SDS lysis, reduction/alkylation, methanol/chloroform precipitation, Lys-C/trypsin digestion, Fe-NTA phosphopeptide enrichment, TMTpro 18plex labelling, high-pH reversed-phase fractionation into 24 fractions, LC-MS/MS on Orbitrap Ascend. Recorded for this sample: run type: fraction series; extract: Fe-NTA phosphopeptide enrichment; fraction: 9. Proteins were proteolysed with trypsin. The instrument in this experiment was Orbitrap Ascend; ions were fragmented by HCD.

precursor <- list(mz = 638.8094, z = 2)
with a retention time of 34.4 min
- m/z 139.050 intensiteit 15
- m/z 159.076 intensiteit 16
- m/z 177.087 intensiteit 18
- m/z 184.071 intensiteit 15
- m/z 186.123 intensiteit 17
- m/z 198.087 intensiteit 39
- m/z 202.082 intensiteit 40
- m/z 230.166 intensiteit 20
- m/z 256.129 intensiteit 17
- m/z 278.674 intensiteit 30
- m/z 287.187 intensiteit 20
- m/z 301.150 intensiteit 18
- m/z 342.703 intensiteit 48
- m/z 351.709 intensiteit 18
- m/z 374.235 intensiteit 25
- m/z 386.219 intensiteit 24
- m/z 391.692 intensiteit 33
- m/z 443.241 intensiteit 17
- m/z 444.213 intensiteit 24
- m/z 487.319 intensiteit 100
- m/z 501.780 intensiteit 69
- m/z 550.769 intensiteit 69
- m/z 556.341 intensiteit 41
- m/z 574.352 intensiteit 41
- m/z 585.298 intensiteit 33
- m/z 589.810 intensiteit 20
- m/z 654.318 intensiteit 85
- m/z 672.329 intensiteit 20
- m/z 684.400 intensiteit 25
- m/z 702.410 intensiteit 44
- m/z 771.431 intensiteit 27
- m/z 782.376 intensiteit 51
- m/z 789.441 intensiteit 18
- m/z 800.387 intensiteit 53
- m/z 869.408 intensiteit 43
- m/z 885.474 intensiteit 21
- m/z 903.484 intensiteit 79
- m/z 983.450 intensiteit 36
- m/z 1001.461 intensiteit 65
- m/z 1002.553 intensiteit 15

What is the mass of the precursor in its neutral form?
With 1.00728 as the proton mass, (m/z − 1.00728) × 2 = 1275.604 Da.

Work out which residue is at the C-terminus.
The residue is serine (S).

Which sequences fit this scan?
[+304.2071]-S[+79.9663]LSQSNVAS
Conf.: 0.99

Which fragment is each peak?
y(2)-H2O 159.076, y(2) 177.087, internal SN-H2O 184.071, internal SN 202.082, internal SNV 301.150, a(1) 444.213, b(2)-H3PO4 487.319, b(3)-H3PO4 574.352, b(2) 585.298, b(3)-H2O 654.318, b(3) 672.329, b(4)-H3PO4 702.410, b(4)-H2O 782.376, b(5)-H3PO4 789.441, b(4) 800.387, b(5)-H2O 869.408, b(6)-H3PO4 903.484, b(6)-H2O 983.450, b(6) 1001.461, b(7)-H3PO4 1002.553

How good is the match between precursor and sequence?
The mass error is +0.8 ppm, as the calculated m/z is 638.8089.

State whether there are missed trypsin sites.
Missed cleavages: none.

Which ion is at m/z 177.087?
m/z 177.087 = y(2); the last 2 residues (AS), charge 1+.